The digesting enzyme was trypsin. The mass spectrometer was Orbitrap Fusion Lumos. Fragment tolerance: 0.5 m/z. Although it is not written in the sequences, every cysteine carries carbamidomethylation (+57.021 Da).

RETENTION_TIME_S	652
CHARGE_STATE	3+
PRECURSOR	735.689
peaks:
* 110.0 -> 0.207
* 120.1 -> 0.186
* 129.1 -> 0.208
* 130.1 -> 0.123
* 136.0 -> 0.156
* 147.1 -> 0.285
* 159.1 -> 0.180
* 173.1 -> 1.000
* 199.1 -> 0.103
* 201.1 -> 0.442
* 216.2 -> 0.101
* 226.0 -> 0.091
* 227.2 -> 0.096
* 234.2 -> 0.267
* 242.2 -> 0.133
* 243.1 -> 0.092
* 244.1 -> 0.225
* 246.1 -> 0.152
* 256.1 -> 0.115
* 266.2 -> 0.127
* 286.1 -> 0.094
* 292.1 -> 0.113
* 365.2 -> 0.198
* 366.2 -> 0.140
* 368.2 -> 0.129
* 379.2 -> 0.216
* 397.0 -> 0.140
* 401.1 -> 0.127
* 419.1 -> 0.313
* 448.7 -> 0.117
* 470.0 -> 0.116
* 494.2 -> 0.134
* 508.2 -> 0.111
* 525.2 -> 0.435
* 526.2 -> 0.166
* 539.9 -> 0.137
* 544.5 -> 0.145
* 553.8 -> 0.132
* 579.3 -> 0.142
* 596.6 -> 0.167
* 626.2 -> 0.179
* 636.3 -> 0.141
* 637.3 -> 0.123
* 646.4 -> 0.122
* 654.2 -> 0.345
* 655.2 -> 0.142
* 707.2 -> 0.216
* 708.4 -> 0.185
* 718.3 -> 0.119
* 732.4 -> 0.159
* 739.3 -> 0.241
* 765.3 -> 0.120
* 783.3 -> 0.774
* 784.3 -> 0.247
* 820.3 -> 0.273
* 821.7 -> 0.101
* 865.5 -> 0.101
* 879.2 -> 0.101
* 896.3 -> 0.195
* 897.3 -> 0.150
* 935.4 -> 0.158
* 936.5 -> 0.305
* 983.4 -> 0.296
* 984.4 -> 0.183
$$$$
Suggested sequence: SLLQHQLDTSVSIEECMSK
Posterior probability: 99%
Modified residues: only the fixed ones; Monoisotopic mass: 2204.0453 Da; Bonds covered: 12 of 18; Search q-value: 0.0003; Precursor neutral mass: 2204.045 Da
Fragment annotation: a(2)+ 173.1 | y(6)+ 783.3 | b(2)+ 201.1 | y(4)+ 525.2 | y(5)+ 654.2 | y(8)+ 983.4 | y(1)+ 147.1 | b(7)+ 820.3 | y(2)+ 234.2 | y(6)+ isotope 784.3 | y(1)-H2O+ 129.1 | imm H 110.0 | y(3)+ 365.2 | y(7)+ 896.3 | y(8)+ isotope 984.4 | y(4)+ isotope 526.2 | b(8)+ 935.4 | y(5)+ isotope 655.2 | b(5)+ 579.3 | y(11)++ or y(5)-H2O+ 636.3 | y(6)-H2O+ 765.3 | y(7)++ 448.7 | y(4)-NH3+ 508.2 | a(3)+ 286.1